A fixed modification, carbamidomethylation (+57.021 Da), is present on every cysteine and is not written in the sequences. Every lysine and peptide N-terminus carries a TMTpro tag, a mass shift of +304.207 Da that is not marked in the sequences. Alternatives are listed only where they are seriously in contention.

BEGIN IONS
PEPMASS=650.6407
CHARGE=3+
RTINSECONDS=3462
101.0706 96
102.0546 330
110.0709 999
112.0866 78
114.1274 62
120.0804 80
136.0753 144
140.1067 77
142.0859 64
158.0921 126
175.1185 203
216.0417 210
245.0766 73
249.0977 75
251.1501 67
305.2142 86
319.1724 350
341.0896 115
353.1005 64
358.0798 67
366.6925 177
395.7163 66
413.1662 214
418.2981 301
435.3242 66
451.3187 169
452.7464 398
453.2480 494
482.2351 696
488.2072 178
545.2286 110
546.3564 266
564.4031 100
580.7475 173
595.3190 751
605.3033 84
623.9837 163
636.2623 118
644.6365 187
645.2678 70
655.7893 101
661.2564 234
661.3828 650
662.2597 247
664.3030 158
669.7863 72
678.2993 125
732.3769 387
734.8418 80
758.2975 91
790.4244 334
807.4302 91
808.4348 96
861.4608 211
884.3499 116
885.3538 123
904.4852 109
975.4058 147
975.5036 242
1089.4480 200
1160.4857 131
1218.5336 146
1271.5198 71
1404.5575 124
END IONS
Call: LQDEANY(+79.97)HLYGSR (near certain, 99%)
Chemical formula: C76[13C]7H126N21[15N]2O29P
Monoisotopic mass: 1948.9005 Da
Precursor error: -0.1 ppm
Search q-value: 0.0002
Protein: Receptor-interacting serine/threonine-protein kinase 1 (RIPK1, Q13546)
Position in protein: 378-390
Measured neutral mass: 1948.900 Da
Order not fixed by the main ion series: G11-S12
Peak annotations: {"175.1185": "y1", "319.1724": "y3", "482.2351": "y4", "595.3190": "y5", "732.3769": "y6", "366.6925": "y6^2+", "975.4058": "y7", "488.2072": "y7^2+", "1089.4480": "y8", "545.2286": "y8^2+", "1160.4857": "y9", "580.7475": "y9^2+", "645.2678": "y10^2+", "1404.5575": "y11", "418.2981": "b1", "546.3564": "b2", "661.3828": "b3", "790.4244": "b4", "861.4608": "b5", "975.5036": "b6", "1218.5336": "b7", "678.2993": "b8^2+", "734.8418": "b9^2+", "158.0921": "y1-NH3", "1271.5198": "y10-H2O", "636.2623": "y10-H2O^2+", "758.2975": "y12-NH3^2+", "669.7863": "b8-NH3^2+", "644.6365": "prec-H2O^3+", "245.0766": "internal DE", "251.1501": "internal HL", "358.0798": "internal NY(+79.97)", "101.0706": "immonium Q", "102.0546": "immonium E", "110.0709": "immonium H", "112.0866": "immonium R-NH3", "136.0753": "immonium Y", "216.0417": "immonium Y(ph)", "305.2142": "tag ion"}

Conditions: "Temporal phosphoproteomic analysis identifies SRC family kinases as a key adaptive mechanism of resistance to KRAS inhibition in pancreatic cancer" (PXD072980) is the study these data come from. In terms of species, the sample is from Homo sapiens. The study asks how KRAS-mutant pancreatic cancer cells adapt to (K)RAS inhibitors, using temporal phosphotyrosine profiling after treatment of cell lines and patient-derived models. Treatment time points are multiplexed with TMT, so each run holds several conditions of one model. Tryptic peptides TMT-labelled and pooled; phosphotyrosine immunoprecipitation (4G10, PT66) then Fe-NTA cleanup; C18 capillary nanoLC, DDA on Orbitrap Exploris 480; crude total peptides run on Q Exactive Plus for channel normalisation. Peptides were generated by digestion with trypsin. The measurements used Orbitrap Exploris 480 as the mass spectrometer and HCD for fragmentation.